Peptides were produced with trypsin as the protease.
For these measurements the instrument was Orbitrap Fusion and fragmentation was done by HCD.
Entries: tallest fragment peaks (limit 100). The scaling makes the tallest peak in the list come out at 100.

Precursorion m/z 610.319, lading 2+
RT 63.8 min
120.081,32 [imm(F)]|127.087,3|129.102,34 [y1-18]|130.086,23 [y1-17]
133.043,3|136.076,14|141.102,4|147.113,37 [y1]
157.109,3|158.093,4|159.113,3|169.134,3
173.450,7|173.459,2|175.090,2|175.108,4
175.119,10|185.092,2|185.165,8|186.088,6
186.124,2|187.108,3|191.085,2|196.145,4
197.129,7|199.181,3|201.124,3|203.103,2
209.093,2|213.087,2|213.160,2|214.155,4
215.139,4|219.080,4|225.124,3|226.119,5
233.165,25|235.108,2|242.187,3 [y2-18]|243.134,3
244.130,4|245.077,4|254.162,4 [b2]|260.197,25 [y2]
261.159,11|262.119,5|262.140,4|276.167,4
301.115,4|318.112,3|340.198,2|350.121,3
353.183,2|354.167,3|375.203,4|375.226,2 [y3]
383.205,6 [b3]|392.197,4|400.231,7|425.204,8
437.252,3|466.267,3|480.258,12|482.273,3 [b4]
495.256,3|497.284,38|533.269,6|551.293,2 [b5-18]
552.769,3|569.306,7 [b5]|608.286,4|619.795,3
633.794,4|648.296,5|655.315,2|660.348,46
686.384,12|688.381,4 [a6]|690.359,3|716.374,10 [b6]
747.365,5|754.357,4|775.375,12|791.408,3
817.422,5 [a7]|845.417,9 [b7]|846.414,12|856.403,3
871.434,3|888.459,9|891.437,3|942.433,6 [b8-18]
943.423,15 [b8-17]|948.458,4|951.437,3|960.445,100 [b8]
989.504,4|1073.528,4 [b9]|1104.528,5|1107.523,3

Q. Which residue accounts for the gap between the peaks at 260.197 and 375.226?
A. It works out to 115.029, which fits aspartate (D) (residue mass 115.027).

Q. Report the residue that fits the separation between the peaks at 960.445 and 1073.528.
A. gap=113.083; residue=leucine or isoleucine (L/I); residue mass=113.084

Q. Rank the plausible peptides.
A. RPEVSFEDIK - firm